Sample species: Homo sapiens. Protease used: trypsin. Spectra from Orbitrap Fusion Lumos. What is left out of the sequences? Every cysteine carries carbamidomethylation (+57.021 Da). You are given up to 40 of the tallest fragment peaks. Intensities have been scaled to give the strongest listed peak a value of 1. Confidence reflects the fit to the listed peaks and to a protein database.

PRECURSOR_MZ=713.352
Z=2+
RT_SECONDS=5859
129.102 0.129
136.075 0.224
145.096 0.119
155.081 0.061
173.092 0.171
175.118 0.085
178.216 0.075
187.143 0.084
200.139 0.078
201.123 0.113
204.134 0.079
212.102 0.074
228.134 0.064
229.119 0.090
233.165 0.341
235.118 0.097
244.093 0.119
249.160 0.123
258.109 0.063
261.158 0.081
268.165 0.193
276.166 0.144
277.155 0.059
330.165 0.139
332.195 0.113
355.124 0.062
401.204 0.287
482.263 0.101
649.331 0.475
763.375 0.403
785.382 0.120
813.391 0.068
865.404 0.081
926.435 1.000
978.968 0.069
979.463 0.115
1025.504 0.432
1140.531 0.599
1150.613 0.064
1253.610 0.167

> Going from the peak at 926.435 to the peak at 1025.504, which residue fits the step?
A gap of 99.069 fits valine (V), residue mass 99.068.

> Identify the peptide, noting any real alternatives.
ATLDVYNPFETR (confident, 99%)

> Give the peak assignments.
y1 (175.118) | y2 (276.166) | y5 (649.331) | y6 (763.375) | y7 (926.435) | y8 (1025.504) | y9 (1140.531) | y10 (1253.610) | b2 (173.092) | b4 (401.204) | b2-H2O (155.081) | b3-H2O (268.165) | b5-H2O (482.263) | a2 (145.096) | internal-LD-CO (201.123) | internal-NP (212.102) | internal-LD (229.119) | internal-TLD (330.165) | immonium Y (136.075)

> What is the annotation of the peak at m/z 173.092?
At m/z 173.092 the ion is b2, which denotes the first 2 residues (AT), charge 1+.

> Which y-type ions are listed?
y1, y2, y5, y6, y7, y8, y9 and y10.